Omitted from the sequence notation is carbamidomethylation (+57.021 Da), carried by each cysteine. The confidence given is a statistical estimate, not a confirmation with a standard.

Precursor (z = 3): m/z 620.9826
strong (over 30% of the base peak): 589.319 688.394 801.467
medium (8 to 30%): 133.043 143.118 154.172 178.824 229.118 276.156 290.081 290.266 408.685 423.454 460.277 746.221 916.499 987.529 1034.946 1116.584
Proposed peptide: GLCESVVEADLVEALEK
Match confidence: firm
Formula: C79H133N19O30S; Calculated mass: 1859.9186 Da; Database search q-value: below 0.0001; Protein match: Heterogeneous nuclear ribonucleoprotein L-like (Hnrnpll, Q921F4); Organism: Mus musculus
Peak annotations:
- Imm-C(cam), 133.04
- a(2), 143.12
- internal VE, 229.12
- y(2), 276.16
- internal CE, 290.08
- y(4), 460.28
- y(5), 589.32
- y(6), 688.39
- y(7), 801.47
- y(8), 916.50
- y(9), 987.53
- y(10), 1116.58

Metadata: The specimen is from Mus musculus. Sample conditions: strain: CT26; tumor type: colorectal cancer; extract: membrane-enriched fraction. The digest was prepared with trypsin. Precursors were fragmented using HCD; instrument: Q Exactive.